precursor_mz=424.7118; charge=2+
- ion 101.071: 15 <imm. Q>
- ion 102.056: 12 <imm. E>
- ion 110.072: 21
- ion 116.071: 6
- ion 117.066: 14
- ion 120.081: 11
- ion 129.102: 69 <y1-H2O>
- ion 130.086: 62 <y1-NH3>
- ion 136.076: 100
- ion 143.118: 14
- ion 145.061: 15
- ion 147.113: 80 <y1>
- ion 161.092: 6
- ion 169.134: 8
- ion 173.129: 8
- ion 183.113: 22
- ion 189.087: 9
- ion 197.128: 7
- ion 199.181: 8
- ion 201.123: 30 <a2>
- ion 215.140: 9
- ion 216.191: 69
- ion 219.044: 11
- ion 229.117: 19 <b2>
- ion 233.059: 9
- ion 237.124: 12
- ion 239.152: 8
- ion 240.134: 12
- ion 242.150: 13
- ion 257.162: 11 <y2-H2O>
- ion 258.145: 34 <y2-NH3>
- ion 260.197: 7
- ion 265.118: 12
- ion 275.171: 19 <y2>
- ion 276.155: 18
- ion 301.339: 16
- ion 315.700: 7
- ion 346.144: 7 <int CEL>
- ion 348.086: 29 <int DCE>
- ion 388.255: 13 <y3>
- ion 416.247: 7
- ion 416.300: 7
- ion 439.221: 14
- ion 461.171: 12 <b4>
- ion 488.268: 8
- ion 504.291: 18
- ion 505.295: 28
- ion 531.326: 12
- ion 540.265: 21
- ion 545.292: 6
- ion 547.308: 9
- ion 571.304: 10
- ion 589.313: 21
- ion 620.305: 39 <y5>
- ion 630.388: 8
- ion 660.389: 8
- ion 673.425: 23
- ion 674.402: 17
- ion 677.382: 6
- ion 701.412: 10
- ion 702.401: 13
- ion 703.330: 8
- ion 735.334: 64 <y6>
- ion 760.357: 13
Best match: LDCELQK, probability 0.65 or IDCELQK, probability 0.35
The I/L forms fit the peaks equally well.

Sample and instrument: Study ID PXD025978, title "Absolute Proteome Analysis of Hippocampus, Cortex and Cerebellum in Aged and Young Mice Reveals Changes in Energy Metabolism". The sample originates from Mus musculus. Sample details: strain: C57BL/10J; extract: SDS lysate, MED FASP LysC and trypsin digest. The proteins underwent trypsin digestion. Fragmentation: HCD; instrument: Q Exactive HF.